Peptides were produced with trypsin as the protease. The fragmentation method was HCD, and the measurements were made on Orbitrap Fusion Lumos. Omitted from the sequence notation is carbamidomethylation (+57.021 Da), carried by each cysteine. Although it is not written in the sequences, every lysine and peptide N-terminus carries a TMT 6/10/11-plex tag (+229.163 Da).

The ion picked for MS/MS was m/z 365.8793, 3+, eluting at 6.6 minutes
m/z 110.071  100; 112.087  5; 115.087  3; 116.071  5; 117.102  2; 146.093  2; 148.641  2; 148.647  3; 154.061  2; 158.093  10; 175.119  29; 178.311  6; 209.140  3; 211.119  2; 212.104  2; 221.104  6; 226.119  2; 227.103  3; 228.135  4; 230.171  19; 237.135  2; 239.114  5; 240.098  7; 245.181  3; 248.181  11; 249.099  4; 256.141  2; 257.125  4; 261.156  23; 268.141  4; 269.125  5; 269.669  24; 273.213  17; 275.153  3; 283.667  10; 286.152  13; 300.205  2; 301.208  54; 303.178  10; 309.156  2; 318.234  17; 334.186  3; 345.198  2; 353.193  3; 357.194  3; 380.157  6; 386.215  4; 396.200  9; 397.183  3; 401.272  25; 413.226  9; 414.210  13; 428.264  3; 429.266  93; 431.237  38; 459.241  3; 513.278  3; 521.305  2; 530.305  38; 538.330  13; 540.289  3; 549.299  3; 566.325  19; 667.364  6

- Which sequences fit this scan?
  AQHVQQR, 0.99

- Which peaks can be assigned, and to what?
  110.071  immonium H
429.266  b2
301.208  b1
530.305  y4
431.237  y3
175.119  y1
401.272  a2
230.171  tag ion
566.325  b3
273.213  a1
538.330  a3
414.210  y3-NH3
286.152  y2-NH3
303.178  y2
158.093  y1-NH3
283.667  b3^2
413.226  y3-H2O
667.364  y5
112.087  immonium R-NH3
228.135  int. VQ
257.125  int. QQ
275.153  b3-NH3^2
334.186  y5^2
209.140  int. HV-CO
549.299  b3-NH3
513.278  y4-NH3
237.135  int. HV

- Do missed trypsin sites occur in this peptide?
  None present.